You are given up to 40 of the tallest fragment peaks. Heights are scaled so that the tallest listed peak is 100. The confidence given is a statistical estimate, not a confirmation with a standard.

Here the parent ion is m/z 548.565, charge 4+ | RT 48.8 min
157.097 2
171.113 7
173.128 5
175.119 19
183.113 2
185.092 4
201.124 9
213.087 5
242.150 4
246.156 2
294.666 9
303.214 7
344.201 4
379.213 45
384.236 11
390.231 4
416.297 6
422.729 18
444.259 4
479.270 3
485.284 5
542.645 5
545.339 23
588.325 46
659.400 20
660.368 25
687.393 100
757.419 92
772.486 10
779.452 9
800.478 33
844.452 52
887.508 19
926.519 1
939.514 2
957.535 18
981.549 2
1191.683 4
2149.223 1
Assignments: y1 (175.12), y2 (303.21), y4 (545.34), y6 (779.45), y6^2+ (390.23), y8 (981.55), y10 (1191.68), b2 (171.11), b3 (242.15)
Sequence: LGAVGGNGFKVPLTTPHLEKR
Confidence: fairly confident, 90%
Alternative assignments: none in contention
Mods: none
Molecular formula: C99H163N29O27
Theoretical neutral mass: 2190.2273 Da
Bond coverage: 8 of 20
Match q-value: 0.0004
Protein match: Elongator complex protein 1 (Elp1, Q7TT37)
Position in protein: 463-483
Stretches of unproven order: L1-G2, V4-V11, P12-L13, P16-H17, L18-E19
Probable second peptide in the scan: RVQFGVLSPDELKR (3+, m/z 548.65): b3 (384.24), y3 (416.30), b5 (588.33), y5 (660.37), b6 (687.39), y6 (757.42), b7 (800.48), y7 (844.45), b8 (887.51), y8 (957.54)

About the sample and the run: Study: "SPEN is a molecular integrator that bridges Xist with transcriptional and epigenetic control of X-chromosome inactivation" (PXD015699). Material from Mus musculus was analysed. Experimental condition: material: nuclear extract; extract: GFP-trap immunoprecipitate. The enzyme used for digestion was trypsin. Mass spectrometer: Q Exactive HF-X. Fragmentation method: HCD.